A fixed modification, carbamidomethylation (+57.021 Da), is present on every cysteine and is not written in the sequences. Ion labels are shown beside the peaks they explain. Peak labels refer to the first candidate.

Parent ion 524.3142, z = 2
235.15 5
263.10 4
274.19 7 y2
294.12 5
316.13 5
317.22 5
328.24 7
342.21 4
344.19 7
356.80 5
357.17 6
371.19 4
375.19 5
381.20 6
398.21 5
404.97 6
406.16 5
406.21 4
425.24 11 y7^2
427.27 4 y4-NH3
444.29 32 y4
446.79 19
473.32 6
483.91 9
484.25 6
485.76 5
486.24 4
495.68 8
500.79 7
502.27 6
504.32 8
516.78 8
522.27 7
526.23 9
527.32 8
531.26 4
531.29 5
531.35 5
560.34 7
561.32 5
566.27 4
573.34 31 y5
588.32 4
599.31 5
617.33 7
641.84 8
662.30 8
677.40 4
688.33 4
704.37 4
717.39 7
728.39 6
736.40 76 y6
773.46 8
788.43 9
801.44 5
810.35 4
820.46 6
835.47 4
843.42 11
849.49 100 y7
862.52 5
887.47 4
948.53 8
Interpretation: VVIYEGIVR [99%]
Precursor mass error: +1.4 ppm; Share of listed intensity explained: 42%; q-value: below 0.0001; Taxon: Brucella abortus; Observed mass: 1046.614 Da

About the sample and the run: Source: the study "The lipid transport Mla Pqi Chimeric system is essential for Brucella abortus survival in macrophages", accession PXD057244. The sample is from Brucella abortus. Recorded for this sample: material: cell lysate; extract: Strep-tag affinity pull-down of MpcA (MagStrep XT beads). Digest: trypsin. Mass spectrometer: timsTOF Pro.